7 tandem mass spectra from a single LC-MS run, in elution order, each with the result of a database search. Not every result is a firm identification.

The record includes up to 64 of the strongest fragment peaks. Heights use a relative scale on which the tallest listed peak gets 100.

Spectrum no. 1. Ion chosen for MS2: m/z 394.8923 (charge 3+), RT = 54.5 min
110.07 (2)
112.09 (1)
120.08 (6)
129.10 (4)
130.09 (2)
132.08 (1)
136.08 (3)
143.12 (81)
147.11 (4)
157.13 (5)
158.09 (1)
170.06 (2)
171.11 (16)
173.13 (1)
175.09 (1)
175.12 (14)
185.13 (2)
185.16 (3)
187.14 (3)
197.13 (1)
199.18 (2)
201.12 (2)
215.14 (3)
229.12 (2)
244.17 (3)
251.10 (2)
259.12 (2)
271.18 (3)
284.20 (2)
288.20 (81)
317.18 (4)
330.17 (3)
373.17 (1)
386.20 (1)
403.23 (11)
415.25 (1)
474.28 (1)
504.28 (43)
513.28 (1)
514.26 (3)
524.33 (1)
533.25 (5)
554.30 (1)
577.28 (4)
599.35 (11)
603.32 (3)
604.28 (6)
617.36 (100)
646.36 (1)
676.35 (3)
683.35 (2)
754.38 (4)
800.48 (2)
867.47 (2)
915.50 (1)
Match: VAPDYLLVHR [toss-up, 55%]; or anything else [toss-up, 45%]
Observed mass: 1181.655 Da
Explained peaks:
110.07 (2) "H immonium"
112.09 (1) "R-NH3 immonium"
120.08 (6) "?"
129.10 (4) "?"
130.09 (2) "?"
132.08 (1) "?"
136.08 (3) "Y immonium"
143.12 (81) "a2"
147.11 (4) "?"
157.13 (5) "?"
158.09 (1) "y1-NH3"
170.06 (2) "?"
171.11 (16) "b2"
173.13 (1) "?"
175.09 (1) "?"
175.12 (14) "y1"
185.13 (2) "?"
185.16 (3) "?"
187.14 (3) "?"
197.13 (1) "?"
199.18 (2) "?"
201.12 (2) "?"
215.14 (3) "?"
229.12 (2) "?"
244.17 (3) "?"
251.10 (2) "?"
259.12 (2) "?"
271.18 (3) "?"
284.20 (2) "?"
288.20 (81) "?"
317.18 (4) "?"
330.17 (3) "?"
373.17 (1) "?"
386.20 (1) "?"
403.23 (11) "?"
415.25 (1) "?"
474.28 (1) "?"
504.28 (43) "?"
513.28 (1) "?"
514.26 (3) "?"
524.33 (1) "y4"
533.25 (5) "?"
554.30 (1) "?"
577.28 (4) "?"
599.35 (11) "?"
603.32 (3) "?"
604.28 (6) "?"
617.36 (100) "?"
646.36 (1) "?"
676.35 (3) "?"
683.35 (2) "?"
754.38 (4) "?"
800.48 (2) "y6"
867.47 (2) "?"
915.50 (1) "y7"

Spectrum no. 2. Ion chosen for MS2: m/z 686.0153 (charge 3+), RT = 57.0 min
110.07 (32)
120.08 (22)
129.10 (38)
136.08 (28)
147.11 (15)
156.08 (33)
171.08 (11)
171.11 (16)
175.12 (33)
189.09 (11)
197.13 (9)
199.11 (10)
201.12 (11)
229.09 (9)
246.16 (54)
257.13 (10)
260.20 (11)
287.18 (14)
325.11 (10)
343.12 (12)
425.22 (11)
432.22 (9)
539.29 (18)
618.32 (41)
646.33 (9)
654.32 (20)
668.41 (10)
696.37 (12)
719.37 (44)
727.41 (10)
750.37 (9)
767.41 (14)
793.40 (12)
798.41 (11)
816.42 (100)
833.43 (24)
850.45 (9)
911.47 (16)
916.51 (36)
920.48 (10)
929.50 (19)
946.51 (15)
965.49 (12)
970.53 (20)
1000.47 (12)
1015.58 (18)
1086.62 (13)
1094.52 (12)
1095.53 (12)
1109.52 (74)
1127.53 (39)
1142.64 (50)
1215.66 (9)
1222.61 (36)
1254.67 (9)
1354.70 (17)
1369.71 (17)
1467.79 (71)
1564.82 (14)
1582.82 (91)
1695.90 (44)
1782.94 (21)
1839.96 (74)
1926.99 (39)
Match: ESGSIDGRPIDLPTSVADAR [near certain, 99%]
Observed mass: 2055.024 Da
Order taken from the database: G7-R8, P9-D11, S15-V16, A17-D18
Explained peaks:
110.07 (32) "?"
120.08 (22) "?"
129.10 (38) "?"
136.08 (28) "?"
147.11 (15) "?"
156.08 (33) "?"
171.08 (11) "?"
171.11 (16) "internal VA"
175.12 (33) "y1"
189.09 (11) "a2"
197.13 (9) "?"
199.11 (10) "internal PT"
201.12 (11) "internal SI"
229.09 (9) "?"
246.16 (54) "y2"
257.13 (10) "?"
260.20 (11) "?"
287.18 (14) "?"
325.11 (10) "?"
343.12 (12) "b4-H2O"
425.22 (11) "?"
432.22 (9) "y4"
539.29 (18) "?"
618.32 (41) "y6"
646.33 (9) "?"
654.32 (20) "?"
668.41 (10) "?"
696.37 (12) "?"
719.37 (44) "y7"
727.41 (10) "?"
750.37 (9) "?"
767.41 (14) "?"
793.40 (12) "?"
798.41 (11) "y8-H2O"
816.42 (100) "y8"
833.43 (24) "?"
850.45 (9) "?"
911.47 (16) "?"
916.51 (36) "?"
920.48 (10) "y18(2+)"
929.50 (19) "y9"
946.51 (15) "?"
965.49 (12) "?"
970.53 (20) "?"
1000.47 (12) "?"
1015.58 (18) "?"
1086.62 (13) "?"
1094.52 (12) "?"
1095.53 (12) "?"
1109.52 (74) "b11-H2O"
1127.53 (39) "b11"
1142.64 (50) "?"
1215.66 (9) "?"
1222.61 (36) "b12-H2O"
1254.67 (9) "y12"
1354.70 (17) "?"
1369.71 (17) "?"
1467.79 (71) "y14"
1564.82 (14) "y15-H2O"
1582.82 (91) "y15"
1695.90 (44) "y16"
1782.94 (21) "y17"
1839.96 (74) "y18"
1926.99 (39) "y19"

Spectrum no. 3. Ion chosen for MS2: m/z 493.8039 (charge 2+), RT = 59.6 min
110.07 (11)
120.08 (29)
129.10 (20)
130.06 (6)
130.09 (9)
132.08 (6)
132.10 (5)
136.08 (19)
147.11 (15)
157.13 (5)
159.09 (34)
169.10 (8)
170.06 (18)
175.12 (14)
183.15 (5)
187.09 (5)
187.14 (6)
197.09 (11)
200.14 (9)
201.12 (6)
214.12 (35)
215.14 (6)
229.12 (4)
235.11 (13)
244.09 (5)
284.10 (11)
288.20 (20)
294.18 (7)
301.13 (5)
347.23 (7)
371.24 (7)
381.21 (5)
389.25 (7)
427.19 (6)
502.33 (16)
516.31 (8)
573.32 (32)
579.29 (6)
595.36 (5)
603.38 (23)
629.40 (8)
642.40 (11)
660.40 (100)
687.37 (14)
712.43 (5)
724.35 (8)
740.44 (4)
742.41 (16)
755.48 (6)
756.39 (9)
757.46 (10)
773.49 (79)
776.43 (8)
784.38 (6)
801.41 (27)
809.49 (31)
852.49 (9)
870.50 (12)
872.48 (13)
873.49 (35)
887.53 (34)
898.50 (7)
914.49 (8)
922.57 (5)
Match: VNLGTLTLR [near certain, 99%]
Observed mass: 985.593 Da
Order taken from the database: none
Explained peaks:
110.07 (11) "?"
120.08 (29) "?"
129.10 (20) "?"
130.06 (6) "?"
130.09 (9) "?"
132.08 (6) "?"
132.10 (5) "?"
136.08 (19) "?"
147.11 (15) "?"
157.13 (5) "?"
159.09 (34) "?"
169.10 (8) "?"
170.06 (18) "?"
175.12 (14) "y1"
183.15 (5) "?"
187.09 (5) "?"
187.14 (6) "internal TL-CO"
197.09 (11) "b2-NH3"
200.14 (9) "?"
201.12 (6) "?"
214.12 (35) "b2"
215.14 (6) "internal TL"
229.12 (4) "?"
235.11 (13) "?"
244.09 (5) "?"
284.10 (11) "?"
288.20 (20) "y2"
294.18 (7) "?"
301.13 (5) "?"
347.23 (7) "?"
371.24 (7) "y3-H2O"
381.21 (5) "?"
389.25 (7) "y3"
427.19 (6) "?"
502.33 (16) "y4"
516.31 (8) "?"
573.32 (32) "?"
579.29 (6) "?"
595.36 (5) "?"
603.38 (23) "y5"
629.40 (8) "?"
642.40 (11) "y6-H2O"
660.40 (100) "y6"
687.37 (14) "?"
712.43 (5) "?"
724.35 (8) "?"
740.44 (4) "?"
742.41 (16) "?"
755.48 (6) "y7-H2O"
756.39 (9) "?"
757.46 (10) "?"
773.49 (79) "y7"
776.43 (8) "?"
784.38 (6) "?"
801.41 (27) "?"
809.49 (31) "?"
852.49 (9) "?"
870.50 (12) "y8-NH3"
872.48 (13) "?"
873.49 (35) "?"
887.53 (34) "y8"
898.50 (7) "?"
914.49 (8) "?"
922.57 (5) "?"

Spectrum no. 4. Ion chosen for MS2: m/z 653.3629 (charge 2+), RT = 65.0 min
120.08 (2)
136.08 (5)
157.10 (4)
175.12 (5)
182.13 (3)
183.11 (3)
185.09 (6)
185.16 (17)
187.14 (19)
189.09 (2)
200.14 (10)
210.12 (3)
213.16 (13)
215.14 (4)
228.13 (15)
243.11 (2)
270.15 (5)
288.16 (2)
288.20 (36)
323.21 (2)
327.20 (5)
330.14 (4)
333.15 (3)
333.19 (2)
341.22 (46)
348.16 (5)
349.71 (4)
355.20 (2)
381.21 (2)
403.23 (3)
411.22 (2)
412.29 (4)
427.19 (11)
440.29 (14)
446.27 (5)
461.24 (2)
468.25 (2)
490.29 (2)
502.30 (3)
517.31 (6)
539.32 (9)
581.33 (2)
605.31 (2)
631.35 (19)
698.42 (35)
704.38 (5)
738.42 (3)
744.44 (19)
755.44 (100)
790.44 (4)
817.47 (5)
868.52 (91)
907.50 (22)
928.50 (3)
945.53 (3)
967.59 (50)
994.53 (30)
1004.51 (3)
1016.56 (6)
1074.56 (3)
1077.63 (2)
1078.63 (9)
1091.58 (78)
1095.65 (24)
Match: TLPSYLNALTGR [near certain, 99%]
Observed mass: 1304.711 Da
Order taken from the database: T1-L2, T10-G11
Explained peaks:
120.08 (2) "?"
136.08 (5) "Y immonium"
157.10 (4) "?"
175.12 (5) "y1"
182.13 (3) "?"
183.11 (3) "?"
185.09 (6) "?"
185.16 (17) "?"
187.14 (19) "a2"
189.09 (2) "?"
200.14 (10) "?"
210.12 (3) "?"
213.16 (13) "?"
215.14 (4) "b2"
228.13 (15) "?"
243.11 (2) "?"
270.15 (5) "?"
288.16 (2) "?"
288.20 (36) "?"
323.21 (2) "?"
327.20 (5) "?"
330.14 (4) "internal PSY-H2O"
333.15 (3) "?"
333.19 (2) "y3"
341.22 (46) "?"
348.16 (5) "internal PSY"
349.71 (4) "?"
355.20 (2) "?"
381.21 (2) "b4-H2O"
403.23 (3) "?"
411.22 (2) "?"
412.29 (4) "?"
427.19 (11) "?"
440.29 (14) "?"
446.27 (5) "y4"
461.24 (2) "internal LPSY"
468.25 (2) "?"
490.29 (2) "?"
502.30 (3) "?"
517.31 (6) "y5"
539.32 (9) "?"
581.33 (2) "?"
605.31 (2) "?"
631.35 (19) "y6"
698.42 (35) "?"
704.38 (5) "?"
738.42 (3) "?"
744.44 (19) "y7"
755.44 (100) "?"
790.44 (4) "?"
817.47 (5) "?"
868.52 (91) "?"
907.50 (22) "y8"
928.50 (3) "?"
945.53 (3) "?"
967.59 (50) "?"
994.53 (30) "y9"
1004.51 (3) "?"
1016.56 (6) "?"
1074.56 (3) "?"
1077.63 (2) "?"
1078.63 (9) "?"
1091.58 (78) "y10"
1095.65 (24) "?"

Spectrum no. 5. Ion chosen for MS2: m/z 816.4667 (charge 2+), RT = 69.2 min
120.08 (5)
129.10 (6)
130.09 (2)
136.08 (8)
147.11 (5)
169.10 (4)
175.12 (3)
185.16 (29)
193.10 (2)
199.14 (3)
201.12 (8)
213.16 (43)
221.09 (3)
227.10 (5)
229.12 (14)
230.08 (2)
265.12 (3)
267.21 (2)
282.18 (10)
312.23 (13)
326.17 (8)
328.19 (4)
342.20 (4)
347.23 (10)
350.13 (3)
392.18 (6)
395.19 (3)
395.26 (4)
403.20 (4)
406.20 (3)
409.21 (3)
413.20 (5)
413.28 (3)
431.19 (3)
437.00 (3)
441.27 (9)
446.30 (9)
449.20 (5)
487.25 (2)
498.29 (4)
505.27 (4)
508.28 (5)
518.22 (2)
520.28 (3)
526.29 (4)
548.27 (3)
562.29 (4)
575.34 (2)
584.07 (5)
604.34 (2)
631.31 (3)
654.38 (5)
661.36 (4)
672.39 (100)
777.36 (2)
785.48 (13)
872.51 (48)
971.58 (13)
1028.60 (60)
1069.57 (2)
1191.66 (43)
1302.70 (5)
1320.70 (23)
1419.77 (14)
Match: LVVEYGVSIPEVSLK [near certain, 99%]
Observed mass: 1630.919 Da
Order taken from the database: L1-V2, S13-L14
Explained peaks:
120.08 (5) "?"
129.10 (6) "y1-H2O"
130.09 (2) "y1-NH3"
136.08 (8) "Y immonium"
147.11 (5) "y1"
169.10 (4) "?"
175.12 (3) "?"
185.16 (29) "a2"
193.10 (2) "internal YG-CO"
199.14 (3) "internal VV"
201.12 (8) "internal SI"
213.16 (43) "b2"
221.09 (3) "internal YG"
227.10 (5) "internal PE"
229.12 (14) "internal VE"
230.08 (2) "?"
265.12 (3) "?"
267.21 (2) "?"
282.18 (10) "?"
312.23 (13) "b3"
326.17 (8) "internal PEV"
328.19 (4) "internal VVE"
342.20 (4) "?"
347.23 (10) "y3"
350.13 (3) "internal EYG"
392.18 (6) "internal VEY"
395.19 (3) "?"
395.26 (4) "?"
403.20 (4) "?"
406.20 (3) "?"
409.21 (3) "?"
413.20 (5) "internal PEVS"
413.28 (3) "a4"
431.19 (3) "?"
437.00 (3) "?"
441.27 (9) "b4"
446.30 (9) "y4"
449.20 (5) "internal VEYG"
487.25 (2) "?"
498.29 (4) "?"
505.27 (4) "?"
508.28 (5) "?"
518.22 (2) "?"
520.28 (3) "?"
526.29 (4) "internal PEVSL"
548.27 (3) "?"
562.29 (4) "?"
575.34 (2) "y5"
584.07 (5) "?"
604.34 (2) "b5"
631.31 (3) "?"
654.38 (5) "y6-H2O"
661.36 (4) "b6"
672.39 (100) "y6"
777.36 (2) "?"
785.48 (13) "y7"
872.51 (48) "y8"
971.58 (13) "y9"
1028.60 (60) "y10"
1069.57 (2) "?"
1191.66 (43) "y11"
1302.70 (5) "y12-H2O"
1320.70 (23) "y12"
1419.77 (14) "y13"

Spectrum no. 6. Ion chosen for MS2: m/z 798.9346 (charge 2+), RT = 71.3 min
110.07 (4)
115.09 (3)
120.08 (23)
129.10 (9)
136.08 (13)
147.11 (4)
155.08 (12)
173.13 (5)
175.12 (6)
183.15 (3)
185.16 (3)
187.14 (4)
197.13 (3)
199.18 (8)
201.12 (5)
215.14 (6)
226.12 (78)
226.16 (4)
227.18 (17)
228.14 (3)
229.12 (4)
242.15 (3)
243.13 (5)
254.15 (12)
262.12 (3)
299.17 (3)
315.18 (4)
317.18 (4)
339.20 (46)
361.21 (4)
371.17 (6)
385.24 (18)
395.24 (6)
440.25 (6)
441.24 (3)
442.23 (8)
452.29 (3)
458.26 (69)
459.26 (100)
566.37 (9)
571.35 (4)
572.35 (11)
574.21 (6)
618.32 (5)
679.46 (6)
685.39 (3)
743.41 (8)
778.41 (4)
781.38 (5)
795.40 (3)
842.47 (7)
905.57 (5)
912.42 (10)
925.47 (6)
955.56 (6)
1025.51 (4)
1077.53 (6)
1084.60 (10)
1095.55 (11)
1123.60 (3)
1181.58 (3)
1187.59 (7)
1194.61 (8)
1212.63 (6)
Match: IEGVLHEFSTVPGVL [toss-up, 55%]; or anything else [toss-up, 45%]
Observed mass: 1595.855 Da
Explained peaks:
110.07 (4) "H immonium"
115.09 (3) "?"
120.08 (23) "F immonium"
129.10 (9) "?"
136.08 (13) "?"
147.11 (4) "?"
155.08 (12) "?"
173.13 (5) "?"
175.12 (6) "?"
183.15 (3) "?"
185.16 (3) "?"
187.14 (4) "?"
197.13 (3) "?"
199.18 (8) "?"
201.12 (5) "?"
215.14 (6) "a2"
226.12 (78) "?"
226.16 (4) "?"
227.18 (17) "?"
228.14 (3) "?"
229.12 (4) "?"
242.15 (3) "?"
243.13 (5) "b2"
254.15 (12) "?"
262.12 (3) "?"
299.17 (3) "?"
315.18 (4) "?"
317.18 (4) "?"
339.20 (46) "?"
361.21 (4) "?"
371.17 (6) "?"
385.24 (18) "y4"
395.24 (6) "?"
440.25 (6) "?"
441.24 (3) "?"
442.23 (8) "?"
452.29 (3) "?"
458.26 (69) "?"
459.26 (100) "?"
566.37 (9) "?"
571.35 (4) "?"
572.35 (11) "?"
574.21 (6) "?"
618.32 (5) "?"
679.46 (6) "?"
685.39 (3) "?"
743.41 (8) "?"
778.41 (4) "b7"
781.38 (5) "?"
795.40 (3) "?"
842.47 (7) "?"
905.57 (5) "?"
912.42 (10) "?"
925.47 (6) "b8"
955.56 (6) "?"
1025.51 (4) "?"
1077.53 (6) "?"
1084.60 (10) "?"
1095.55 (11) "b10-H2O"
1123.60 (3) "?"
1181.58 (3) "?"
1187.59 (7) "?"
1194.61 (8) "b11-H2O"
1212.63 (6) "b11"

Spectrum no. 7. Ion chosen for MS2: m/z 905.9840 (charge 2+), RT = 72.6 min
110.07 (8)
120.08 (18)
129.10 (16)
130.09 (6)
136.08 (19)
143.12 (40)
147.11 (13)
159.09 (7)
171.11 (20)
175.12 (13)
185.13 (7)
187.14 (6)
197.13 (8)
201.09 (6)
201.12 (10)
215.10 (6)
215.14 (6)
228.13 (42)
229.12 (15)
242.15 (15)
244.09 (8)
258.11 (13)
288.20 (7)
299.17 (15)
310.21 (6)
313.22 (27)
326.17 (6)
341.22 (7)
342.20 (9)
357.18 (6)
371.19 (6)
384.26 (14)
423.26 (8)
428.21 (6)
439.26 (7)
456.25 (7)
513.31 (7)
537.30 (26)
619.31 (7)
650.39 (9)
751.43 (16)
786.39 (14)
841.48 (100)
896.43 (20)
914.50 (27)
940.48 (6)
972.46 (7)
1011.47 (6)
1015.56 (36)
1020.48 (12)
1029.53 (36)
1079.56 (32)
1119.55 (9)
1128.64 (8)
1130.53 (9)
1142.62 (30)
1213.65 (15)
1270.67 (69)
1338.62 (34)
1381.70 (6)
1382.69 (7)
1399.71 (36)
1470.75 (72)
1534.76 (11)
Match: GLGIAEGALDYTINYIK [near certain, 99%]
Observed mass: 1809.953 Da
Order taken from the database: G1-L2, A8-L9, Y15-I16
Explained peaks:
110.07 (8) "?"
120.08 (18) "?"
129.10 (16) "y1-H2O"
130.09 (6) "y1-NH3"
136.08 (19) "Y immonium"
143.12 (40) "a2"
147.11 (13) "y1"
159.09 (7) "?"
171.11 (20) "b2"
175.12 (13) "?"
185.13 (7) "internal IA"
187.14 (6) "internal TI-CO"
197.13 (8) "internal TI-H2O"
201.09 (6) "internal AE"
201.12 (10) "internal LD-CO"
215.10 (6) "?"
215.14 (6) "internal TI"
228.13 (42) "b3"
229.12 (15) "internal LD"
242.15 (15) "internal GIA"
244.09 (8) "?"
258.11 (13) "internal AEG"
288.20 (7) "?"
299.17 (15) "?"
310.21 (6) "?"
313.22 (27) "a4"
326.17 (6) "?"
341.22 (7) "b4"
342.20 (9) "?"
357.18 (6) "internal GALD"
371.19 (6) "internal GIAE"
384.26 (14) "?"
423.26 (8) "y3"
428.21 (6) "?"
439.26 (7) "?"
456.25 (7) "?"
513.31 (7) "?"
537.30 (26) "y4"
619.31 (7) "?"
650.39 (9) "y5"
751.43 (16) "y6"
786.39 (14) "?"
841.48 (100) "?"
896.43 (20) "?"
914.50 (27) "y7"
940.48 (6) "?"
972.46 (7) "?"
1011.47 (6) "?"
1015.56 (36) "?"
1020.48 (12) "?"
1029.53 (36) "y8"
1079.56 (32) "?"
1119.55 (9) "?"
1128.64 (8) "?"
1130.53 (9) "?"
1142.62 (30) "?"
1213.65 (15) "y10"
1270.67 (69) "y11"
1338.62 (34) "?"
1381.70 (6) "y12-H2O"
1382.69 (7) "y12-NH3"
1399.71 (36) "y12"
1470.75 (72) "y13"
1534.76 (11) "?"

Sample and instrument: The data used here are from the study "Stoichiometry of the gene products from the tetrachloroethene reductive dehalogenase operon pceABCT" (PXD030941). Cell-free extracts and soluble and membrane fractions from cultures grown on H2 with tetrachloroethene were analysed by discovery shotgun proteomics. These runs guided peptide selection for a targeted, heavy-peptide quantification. Sonication lysis, ultracentrifugation into soluble and membrane fractions, RapiGest, reduction/alkylation, Trypsin/LysC digestion, C18 stage tip; nanoLC C18 150 min gradient on Orbitrap Exploris 480, DDA top10 HCD. The proteins were cleaved with trypsin. The data come from Orbitrap Exploris 480.